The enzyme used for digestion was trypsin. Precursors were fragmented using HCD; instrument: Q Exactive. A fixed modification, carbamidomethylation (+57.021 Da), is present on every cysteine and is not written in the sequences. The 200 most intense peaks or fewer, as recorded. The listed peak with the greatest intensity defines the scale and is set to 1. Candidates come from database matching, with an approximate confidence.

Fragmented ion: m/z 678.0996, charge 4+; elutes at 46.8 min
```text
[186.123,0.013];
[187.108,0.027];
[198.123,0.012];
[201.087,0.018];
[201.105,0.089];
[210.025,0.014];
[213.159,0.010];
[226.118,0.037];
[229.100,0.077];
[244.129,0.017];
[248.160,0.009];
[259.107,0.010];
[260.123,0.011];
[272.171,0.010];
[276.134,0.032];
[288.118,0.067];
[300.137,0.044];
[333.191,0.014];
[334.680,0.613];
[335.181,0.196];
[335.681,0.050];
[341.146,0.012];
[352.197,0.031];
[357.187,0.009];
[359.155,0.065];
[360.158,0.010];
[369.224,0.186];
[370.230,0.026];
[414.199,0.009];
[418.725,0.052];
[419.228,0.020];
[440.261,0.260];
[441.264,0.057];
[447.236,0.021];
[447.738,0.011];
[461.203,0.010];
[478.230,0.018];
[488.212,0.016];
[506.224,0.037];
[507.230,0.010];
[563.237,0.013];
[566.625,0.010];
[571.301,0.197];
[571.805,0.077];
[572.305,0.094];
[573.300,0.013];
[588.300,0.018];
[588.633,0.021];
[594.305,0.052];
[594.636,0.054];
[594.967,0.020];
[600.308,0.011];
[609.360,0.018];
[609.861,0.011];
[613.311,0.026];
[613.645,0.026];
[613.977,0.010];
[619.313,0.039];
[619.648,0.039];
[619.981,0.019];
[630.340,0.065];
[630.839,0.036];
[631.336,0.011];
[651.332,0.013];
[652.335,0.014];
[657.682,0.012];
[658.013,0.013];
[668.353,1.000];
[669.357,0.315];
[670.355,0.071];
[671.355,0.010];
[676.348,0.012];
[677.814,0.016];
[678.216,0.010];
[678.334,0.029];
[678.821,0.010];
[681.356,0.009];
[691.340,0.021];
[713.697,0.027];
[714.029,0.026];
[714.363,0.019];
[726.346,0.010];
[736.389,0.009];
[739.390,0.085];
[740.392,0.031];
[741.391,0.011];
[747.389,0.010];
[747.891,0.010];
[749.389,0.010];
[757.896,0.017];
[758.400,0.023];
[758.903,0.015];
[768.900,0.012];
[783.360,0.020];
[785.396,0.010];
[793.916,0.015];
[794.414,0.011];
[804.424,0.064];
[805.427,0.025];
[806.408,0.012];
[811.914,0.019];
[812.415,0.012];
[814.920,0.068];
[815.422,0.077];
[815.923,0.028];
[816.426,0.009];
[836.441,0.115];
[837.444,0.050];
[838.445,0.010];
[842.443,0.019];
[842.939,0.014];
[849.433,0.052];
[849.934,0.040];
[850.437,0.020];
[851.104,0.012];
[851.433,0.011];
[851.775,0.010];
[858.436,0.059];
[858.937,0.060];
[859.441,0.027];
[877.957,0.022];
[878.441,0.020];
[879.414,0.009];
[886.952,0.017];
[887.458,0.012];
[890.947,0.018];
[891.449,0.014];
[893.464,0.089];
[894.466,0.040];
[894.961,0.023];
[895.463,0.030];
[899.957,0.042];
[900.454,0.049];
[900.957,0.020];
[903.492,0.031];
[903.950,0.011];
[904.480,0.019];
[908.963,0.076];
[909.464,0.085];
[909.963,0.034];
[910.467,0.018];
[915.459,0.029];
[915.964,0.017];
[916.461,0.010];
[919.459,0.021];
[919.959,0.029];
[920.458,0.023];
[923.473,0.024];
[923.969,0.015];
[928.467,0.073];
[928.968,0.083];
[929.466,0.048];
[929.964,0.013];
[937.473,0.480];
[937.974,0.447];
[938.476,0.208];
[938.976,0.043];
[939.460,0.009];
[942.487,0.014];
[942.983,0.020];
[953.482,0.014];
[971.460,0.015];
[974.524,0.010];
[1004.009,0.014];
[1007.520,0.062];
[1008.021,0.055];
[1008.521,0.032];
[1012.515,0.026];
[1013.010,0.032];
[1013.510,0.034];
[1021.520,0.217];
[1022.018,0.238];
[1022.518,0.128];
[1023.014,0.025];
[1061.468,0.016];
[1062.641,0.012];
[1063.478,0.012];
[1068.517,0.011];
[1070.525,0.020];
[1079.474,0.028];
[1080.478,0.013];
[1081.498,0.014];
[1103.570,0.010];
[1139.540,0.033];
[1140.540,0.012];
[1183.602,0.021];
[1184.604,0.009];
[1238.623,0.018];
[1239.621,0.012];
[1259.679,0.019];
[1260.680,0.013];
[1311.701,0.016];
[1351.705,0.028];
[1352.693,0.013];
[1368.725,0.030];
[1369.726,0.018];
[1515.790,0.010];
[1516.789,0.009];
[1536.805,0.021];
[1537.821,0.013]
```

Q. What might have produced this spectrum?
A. SAEAFGKIVAERPGTNSTGPAPMAPPR - near certain

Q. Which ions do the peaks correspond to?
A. 186.123 = internal GK | 201.087 = internal AE | 201.105 = internal PM-CO | 213.159 = internal IV | 226.118 = internal GPA | 229.100 = internal PM | 260.123 = a3 | 272.171 = y2 | 276.134 = internal AFG | 288.118 = b3 | 300.137 = internal APM | 333.191 = internal FGK | 334.680 = y6²⁺ | 335.181 = y6²⁺ isotope | 335.681 = y6²⁺ 2nd isotope | 341.146 = b4-H2O | 352.197 = y3-NH3 | 357.187 = internal AER | 359.155 = b4 | 360.158 = b4 isotope | 369.224 = y3 | 370.230 = y3 isotope | 418.725 = y8²⁺ | 419.228 = y8²⁺ isotope | 440.261 = y4 | 441.264 = y4 isotope | 447.236 = y9²⁺ | 447.738 = y9²⁺ isotope | 478.230 = a5 | 488.212 = b5-H2O | 506.224 = b5 | 507.230 = b5 isotope | 571.301 = y5 | 572.305 = y5 isotope | 630.340 = b12²⁺ | 630.839 = b12²⁺ isotope | 631.336 = b12²⁺ 2nd isotope | 651.332 = y6-NH3 | 668.353 = y6 | 669.357 = y6 isotope | 670.355 = y6 2nd isotope | 671.355 = y6 3rd isotope | 691.340 = b7 | 713.697 = b22³⁺ | 714.029 = b22³⁺ isotope | 714.363 = b22³⁺ 2nd isotope | 739.390 = y7 | 740.392 = y7 isotope | 741.391 = y7 2nd isotope | 749.389 = b15-NH3²⁺ | 757.896 = b15²⁺ | 758.400 = b15²⁺ isotope | 758.903 = b15²⁺ 2nd isotope | 804.424 = b8 | 805.427 = b8 isotope | 806.408 = b16-NH3²⁺ | 814.920 = b16²⁺ | 815.422 = b16²⁺ isotope | 815.923 = b16²⁺ 2nd isotope | 816.426 = b16²⁺ 3rd isotope | 836.441 = y8 | 837.444 = y8 isotope | 838.445 = y8 2nd isotope | 849.433 = b17-H2O²⁺ | 849.934 = b17-H2O²⁺ isotope | 850.437 = b17-H2O²⁺ 2nd isotope | 851.104 = y25³⁺ | 851.433 = y25³⁺ isotope | 851.775 = y25³⁺ 2nd isotope | 858.436 = b17²⁺ | 858.937 = b17²⁺ isotope | 859.441 = b17²⁺ 2nd isotope | 893.464 = y9 | 894.466 = y9 isotope | 895.463 = y9 2nd isotope | 899.957 = b18-H2O²⁺ | 900.454 = b18-H2O²⁺ isotope | 900.957 = b18-H2O²⁺ 2nd isotope | 903.492 = b9 | 903.950 = y18²⁺ | 908.963 = b18²⁺ | 909.464 = b18²⁺ isotope | 909.963 = b18²⁺ 2nd isotope | 910.467 = b18²⁺ 3rd isotope | 928.467 = b19-H2O²⁺ | 928.968 = b19-H2O²⁺ isotope | 929.466 = b19-H2O²⁺ 2nd isotope | 929.964 = b19-H2O²⁺ 3rd isotope | 937.473 = b19²⁺ | 937.974 = b19²⁺ isotope | 938.476 = b19²⁺ 2nd isotope | 938.976 = b19²⁺ 3rd isotope | 953.482 = y19²⁺ | 974.524 = b10 | 1012.515 = b21-H2O²⁺ | 1013.010 = b21-H2O²⁺ isotope | 1013.510 = b21-H2O²⁺ 2nd isotope | 1021.520 = b21²⁺ | 1022.018 = b21²⁺ isotope | 1022.518 = b21²⁺ 2nd isotope | 1023.014 = b21²⁺ 3rd isotope | 1103.570 = b11 | 1259.679 = b12 | 1260.680 = b12 isotope